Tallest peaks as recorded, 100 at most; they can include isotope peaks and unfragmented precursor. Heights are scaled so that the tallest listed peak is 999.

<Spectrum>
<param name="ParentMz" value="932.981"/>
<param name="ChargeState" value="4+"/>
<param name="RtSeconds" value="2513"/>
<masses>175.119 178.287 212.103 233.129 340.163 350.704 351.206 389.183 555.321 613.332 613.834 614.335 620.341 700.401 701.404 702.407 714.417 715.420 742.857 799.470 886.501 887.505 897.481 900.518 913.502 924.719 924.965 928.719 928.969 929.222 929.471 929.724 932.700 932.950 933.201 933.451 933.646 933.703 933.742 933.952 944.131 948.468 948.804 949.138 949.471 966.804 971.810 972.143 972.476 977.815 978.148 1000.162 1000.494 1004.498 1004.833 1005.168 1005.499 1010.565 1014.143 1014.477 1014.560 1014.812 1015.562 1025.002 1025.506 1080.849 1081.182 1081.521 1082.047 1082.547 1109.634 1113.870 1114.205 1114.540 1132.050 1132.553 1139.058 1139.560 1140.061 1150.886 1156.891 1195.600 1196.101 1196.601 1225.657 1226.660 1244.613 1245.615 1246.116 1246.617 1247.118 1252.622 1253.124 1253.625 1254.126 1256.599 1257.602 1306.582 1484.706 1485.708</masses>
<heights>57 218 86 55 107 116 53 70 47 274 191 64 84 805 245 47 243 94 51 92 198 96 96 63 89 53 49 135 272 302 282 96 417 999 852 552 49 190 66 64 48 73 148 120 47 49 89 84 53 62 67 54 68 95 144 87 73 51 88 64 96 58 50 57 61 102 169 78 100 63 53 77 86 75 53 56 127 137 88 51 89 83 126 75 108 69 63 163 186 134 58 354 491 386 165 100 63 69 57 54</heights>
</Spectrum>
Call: unidentified
Precursor neutral mass: 3727.895 Da

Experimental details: Organism(s): Escherichia coli. Sample details: fraction: peptide SEC fraction 5. Proteolytic enzyme: trypsin. Fragmentation: HCD; instrument: Orbitrap Fusion Lumos.